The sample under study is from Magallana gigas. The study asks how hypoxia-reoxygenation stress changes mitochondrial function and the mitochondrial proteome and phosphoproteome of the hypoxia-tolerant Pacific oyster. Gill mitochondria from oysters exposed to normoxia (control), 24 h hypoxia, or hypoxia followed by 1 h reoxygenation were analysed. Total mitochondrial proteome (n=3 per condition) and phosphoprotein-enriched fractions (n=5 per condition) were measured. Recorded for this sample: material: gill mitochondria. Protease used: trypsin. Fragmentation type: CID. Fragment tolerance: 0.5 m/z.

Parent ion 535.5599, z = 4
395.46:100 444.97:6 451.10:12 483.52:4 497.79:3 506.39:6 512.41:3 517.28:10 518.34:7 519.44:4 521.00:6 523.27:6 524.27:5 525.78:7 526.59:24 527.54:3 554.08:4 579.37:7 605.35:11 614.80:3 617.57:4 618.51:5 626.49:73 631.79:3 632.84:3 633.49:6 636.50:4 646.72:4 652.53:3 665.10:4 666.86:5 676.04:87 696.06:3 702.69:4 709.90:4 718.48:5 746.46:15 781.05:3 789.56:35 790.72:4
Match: HDAPIVLKETFVPIVYAVK (confidence 99%)
Modifications: none
Precursor mass error: -1.6 ppm
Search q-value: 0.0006
Neutral mass: 2138.210 Da
Residues whose order the peaks leave open: H1-L7, K8-F11, P13-I14, V15-K19
Matched peaks:
y7(2+) 395.46
b12(3+) 451.10
b5-17 517.28
y5 579.37
a6 605.35
b11(2+) 626.49
b12(2+) 676.04
b7 746.46
y7 789.56
y7 13C 790.72